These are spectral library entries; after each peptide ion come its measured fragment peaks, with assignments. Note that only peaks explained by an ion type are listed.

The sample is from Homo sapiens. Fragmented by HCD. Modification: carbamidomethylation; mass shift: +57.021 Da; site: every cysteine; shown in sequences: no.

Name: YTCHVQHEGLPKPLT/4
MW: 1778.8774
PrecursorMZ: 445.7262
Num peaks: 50
102.055 129 y1-18
110.071 233 immonium H
120.065 219 y1
133.043 32 immonium C(cam)
136.075 999 immonium Y
183.149 182 int LP-28
187.071 16 int EG
211.143 201 int LP
215.138 15 y2-18
226.154 306 int PK
233.149 28 y2
234.090 15 int TC-28
237.123 107 a2
237.134 16 int HV
262.085 44 int TC
265.117 38 b2
267.108 13 int HE
269.173 13 y5-18^2
278.178 125 y5^2
298.096 28 int CH
306.118 16 int HEG-18
312.191 70 y3-18
324.130 16 int HEG
330.201 335 y3
339.238 28 int LPK
352.482 24 b8^3
371.490 43 b9^3
399.143 29 int TCH
407.137 12 b3-18
436.290 47 int LPKP
458.295 37 y4
463.699 66 b7^2
498.211 15 int TCHV
505.928 19 y13^3
525.222 14 int CHVQ
528.221 64 b8^2
534.214 19 a4
537.338 15 y5-18
539.610 36 y14^3
547.726 31 b9-18^2
548.218 35 b9-17^2
555.349 182 y5
556.731 198 b9^2
562.205 20 b4
613.273 30 b10^2
661.274 21 b5
678.373 27 y12^2
725.454 24 y7
789.332 34 b6
1225.539 15 b10
Certainty: 0.99

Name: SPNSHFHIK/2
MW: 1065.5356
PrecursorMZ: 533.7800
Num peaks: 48
110.073 308 immonium H
120.082 524 immonium F
129.104 793 y1-18
130.088 495 y1-17
147.114 999 y1
157.099 684 a2
184.109 127 int PN-28
185.094 426 b2
212.105 208 int PN
223.157 102 int HI-28
242.188 89 y2-18
251.153 191 int HI
260.199 533 y2
281.127 212 b3-18
282.110 278 b3-17
285.137 192 int HF
299.137 147 b3
384.715 94 y6^2
386.172 103 b4
397.259 474 y3
398.221 123 int FHI
404.184 386 b7^2
433.222 121 y7-17^2
441.736 298 y7^2
460.727 104 b8^2
481.255 177 y8-18^2
481.754 246 y8-17^2
490.264 948 y8^2
495.234 130 a5
505.215 158 b5-18
509.230 123 int SHFH
523.229 138 b5
524.776 401 precursor-18^2
525.272 466 precursor-18^2+i
544.330 433 y4
652.287 89 b6-18
670.299 260 b6
681.390 374 y5
768.422 649 y6
779.365 215 a7
789.348 201 b7-18
790.339 115 b7-17
807.359 593 b7
865.441 161 y7-17
882.465 752 y7
892.455 135 a8
902.430 95 b8-18
920.443 306 b8
Certainty: 0.99